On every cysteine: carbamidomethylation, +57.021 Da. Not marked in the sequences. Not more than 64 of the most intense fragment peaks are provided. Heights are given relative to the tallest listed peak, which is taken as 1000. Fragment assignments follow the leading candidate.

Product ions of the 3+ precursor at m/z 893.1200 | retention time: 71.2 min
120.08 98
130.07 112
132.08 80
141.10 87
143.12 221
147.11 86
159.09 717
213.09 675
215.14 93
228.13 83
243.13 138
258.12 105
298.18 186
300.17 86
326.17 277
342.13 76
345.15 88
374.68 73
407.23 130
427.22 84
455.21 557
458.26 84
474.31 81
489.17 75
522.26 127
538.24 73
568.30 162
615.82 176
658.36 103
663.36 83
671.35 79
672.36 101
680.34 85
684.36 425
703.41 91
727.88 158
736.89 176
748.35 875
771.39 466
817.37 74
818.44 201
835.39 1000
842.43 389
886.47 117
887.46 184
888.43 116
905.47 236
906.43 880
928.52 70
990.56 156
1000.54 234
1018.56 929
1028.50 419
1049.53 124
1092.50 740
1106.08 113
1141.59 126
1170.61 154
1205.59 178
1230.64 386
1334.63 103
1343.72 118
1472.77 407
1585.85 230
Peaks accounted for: 120.08 [immonium F], 147.11 [y(1)], 159.09 [immonium W], 215.14 [internal LT], 243.13 [internal EI], 258.12 [internal WA], 298.18 [internal SLP], 300.17 [internal IW], 342.13 [internal PED], 374.68 [y(6)^2+], 407.23 [y(3)], 427.22 [internal SLPE], 458.26 [y(4)-CH4SO], 489.17 [internal PEDM[Oxidation]], 522.26 [y(4)], 538.24 [y(9)-NH3^2+], 615.82 [b(11)^2+], 663.36 [b(12)-H2O^2+], 672.36 [b(12)^2+], 684.36 [y(6)-CH4SO], 727.88 [b(13)-H2O^2+], 736.89 [b(13)^2+], 748.35 [y(6)], 771.39 [y(7)-CH4SO], 817.37 [y(7)-H2O], 835.39 [y(7)], 842.43 [y(8)-CH4SO], 886.47 [b(15)^2+], 906.43 [y(8)], 1028.50 [y(9)-CH4SO], 1092.50 [y(9)], 1141.59 [y(10)-CH4SO], 1205.59 [y(10)], 1230.64 [b(11)], 1334.63 [y(11)], 1343.72 [b(12)], 1472.77 [b(13)], 1585.85 [b(14)]
Possible peptides:
1. FKALTQDSLPEIEIWASPEDM[Oxidation]LK 0.90
PTMs: oxidation on M21
Molecular formula: C121H189N27O39S
Matched intensity: 65%
Order taken from the database: F1-E11, P18-E19, M21-L22

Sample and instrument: Experimental condition: organism: Metallosphaera javensis and Candidatus Micrarchaeota ARM-1; material: whole cells; treatment: co-culture with symbiont ARM-1. Peptides were produced with trypsin as the protease. Spectra from Orbitrap Exploris 480, fragmentation method HCD.